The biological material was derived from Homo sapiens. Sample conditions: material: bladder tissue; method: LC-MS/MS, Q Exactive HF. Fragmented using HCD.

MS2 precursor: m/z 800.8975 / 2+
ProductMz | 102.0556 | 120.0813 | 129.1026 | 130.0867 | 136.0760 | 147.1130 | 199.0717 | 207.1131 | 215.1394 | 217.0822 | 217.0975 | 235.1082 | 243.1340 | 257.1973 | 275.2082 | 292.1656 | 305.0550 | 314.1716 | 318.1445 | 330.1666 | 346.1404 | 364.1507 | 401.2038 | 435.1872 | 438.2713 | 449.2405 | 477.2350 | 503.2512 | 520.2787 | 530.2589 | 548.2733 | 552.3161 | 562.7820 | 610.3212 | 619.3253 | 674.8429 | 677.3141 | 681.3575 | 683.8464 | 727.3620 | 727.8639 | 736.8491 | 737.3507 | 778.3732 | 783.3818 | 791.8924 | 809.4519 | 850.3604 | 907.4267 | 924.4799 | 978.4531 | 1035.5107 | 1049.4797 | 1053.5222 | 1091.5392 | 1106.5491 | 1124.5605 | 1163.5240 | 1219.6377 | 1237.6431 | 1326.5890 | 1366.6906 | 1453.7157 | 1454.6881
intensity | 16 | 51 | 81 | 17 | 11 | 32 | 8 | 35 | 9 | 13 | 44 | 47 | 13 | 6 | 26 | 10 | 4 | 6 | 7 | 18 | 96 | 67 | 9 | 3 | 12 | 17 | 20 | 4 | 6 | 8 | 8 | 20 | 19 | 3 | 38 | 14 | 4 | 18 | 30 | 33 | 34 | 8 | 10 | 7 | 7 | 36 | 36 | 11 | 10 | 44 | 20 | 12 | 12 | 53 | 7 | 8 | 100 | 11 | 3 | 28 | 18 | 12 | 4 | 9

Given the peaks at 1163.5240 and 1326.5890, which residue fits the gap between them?
The match is tyrosine (Y): gap 163.0650, residue mass 163.0633.

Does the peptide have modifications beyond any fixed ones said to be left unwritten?
Modifications to report: none.

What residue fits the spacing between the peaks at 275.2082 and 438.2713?
Measured gap 163.0631 versus residue mass 163.0633: a match to tyrosine (Y).

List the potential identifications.
FSELAEDKENYKK (confident, 99%)

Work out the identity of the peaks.
imm E = 102.0556, imm F = 120.0813, y1-H2O = 129.1026, y1-NH3 = 130.0867, imm Y = 136.0760, y1 = 147.1130, internal SE-H2O = 199.0717, a2 = 207.1131, internal EL-CO = 215.1394, internal SE = 217.0822, b2-H2O = 217.0975, b2 = 235.1082, internal EL = 243.1340, y2-H2O = 257.1973, y2 = 275.2082, internal YK = 292.1656, internal ELA = 314.1716, internal SEL = 330.1666, b3-H2O = 346.1404, b3 = 364.1507, internal SELA = 401.2038, y3 = 438.2713, a4 = 449.2405, b4 = 477.2350, a5 = 520.2787, b5-H2O = 530.2589, b5 = 548.2733, y4 = 552.3161, y9++ = 562.7820, y10-H2O++ = 610.3212, y10++ = 619.3253, y11-H2O++ = 674.8429, b6 = 677.3141, y5 = 681.3575, y11++ = 683.8464, y12++ = 727.3620, y12++ isotope = 727.8639, parent-H2O++ = 791.8924, y6 = 809.4519, y7 = 924.4799, y8-H2O = 1035.5107, b9 = 1049.4797, y8 = 1053.5222, y9-H2O = 1106.5491, y9 = 1124.5605, b10 = 1163.5240, y10-H2O = 1219.6377, y10 = 1237.6431, b11 = 1326.5890, y11 = 1366.6906, y12 = 1453.7157, b12 = 1454.6881

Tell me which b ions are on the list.
b2, b3, b4, b5, b6, b9, b10, b11 and b12.

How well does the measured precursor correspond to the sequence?
The theoretical m/z is 800.8963, which gives an error of +1.5 ppm.